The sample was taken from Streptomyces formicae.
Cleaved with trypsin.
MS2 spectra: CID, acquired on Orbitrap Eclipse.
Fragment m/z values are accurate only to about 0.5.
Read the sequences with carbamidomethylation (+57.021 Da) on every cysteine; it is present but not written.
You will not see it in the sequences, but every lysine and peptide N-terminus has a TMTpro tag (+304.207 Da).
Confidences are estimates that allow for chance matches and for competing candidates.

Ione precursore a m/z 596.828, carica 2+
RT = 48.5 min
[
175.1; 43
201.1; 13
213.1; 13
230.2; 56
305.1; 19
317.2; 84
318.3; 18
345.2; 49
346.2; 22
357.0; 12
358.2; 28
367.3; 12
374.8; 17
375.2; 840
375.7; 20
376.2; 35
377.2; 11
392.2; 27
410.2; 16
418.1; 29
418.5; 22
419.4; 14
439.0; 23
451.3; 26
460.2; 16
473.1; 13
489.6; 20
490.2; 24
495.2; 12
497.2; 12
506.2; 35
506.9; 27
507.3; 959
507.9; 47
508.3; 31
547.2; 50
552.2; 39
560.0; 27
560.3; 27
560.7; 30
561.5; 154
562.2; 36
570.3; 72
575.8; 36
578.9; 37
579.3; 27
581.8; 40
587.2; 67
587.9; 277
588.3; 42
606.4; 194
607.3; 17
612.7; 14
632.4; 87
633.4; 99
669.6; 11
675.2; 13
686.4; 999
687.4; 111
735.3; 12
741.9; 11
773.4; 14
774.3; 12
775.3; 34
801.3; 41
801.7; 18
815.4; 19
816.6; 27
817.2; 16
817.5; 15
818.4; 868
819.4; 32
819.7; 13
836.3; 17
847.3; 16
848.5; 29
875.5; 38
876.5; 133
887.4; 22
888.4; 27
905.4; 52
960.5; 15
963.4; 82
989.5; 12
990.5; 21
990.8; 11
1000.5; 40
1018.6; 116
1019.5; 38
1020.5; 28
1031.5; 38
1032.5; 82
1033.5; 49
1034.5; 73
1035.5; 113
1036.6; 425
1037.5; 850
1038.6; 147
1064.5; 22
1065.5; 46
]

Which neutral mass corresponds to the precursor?
Result 1191.641 Da; calc: (m/z − 1.00728) × 2.

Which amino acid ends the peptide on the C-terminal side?
R = arginine.

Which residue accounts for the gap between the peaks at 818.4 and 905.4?
The spacing of 87.0 matches serine (S), whose residue mass is 87.0.

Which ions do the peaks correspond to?
175.1 y1 | 358.2 y3-17 | 375.2 y3 | 507.3 b2 | 570.3 y5-17 | 587.2 y5 | 587.9 parent-18^2 | 606.4 b3 | 607.3 b3 iso1 | 686.4 y6 | 687.4 y6 iso1 | 818.4 b5 | 819.4 b5 iso1 | 887.4 b6-18 | 905.4 b6 | 1000.5 b7-18 | 1018.6 b7 | 1019.5 b7 iso1

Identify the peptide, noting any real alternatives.
SDVPDSLR (almost certain)

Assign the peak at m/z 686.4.
m/z 686.4, ion y6, the last 6 residues (VPDSLR), charge 1+.

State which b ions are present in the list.
b2, b3, b5, b6 and b7.

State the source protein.
O-methyltransferase (KY5_0012c, A0A291Q0B0), residues 131 to 138.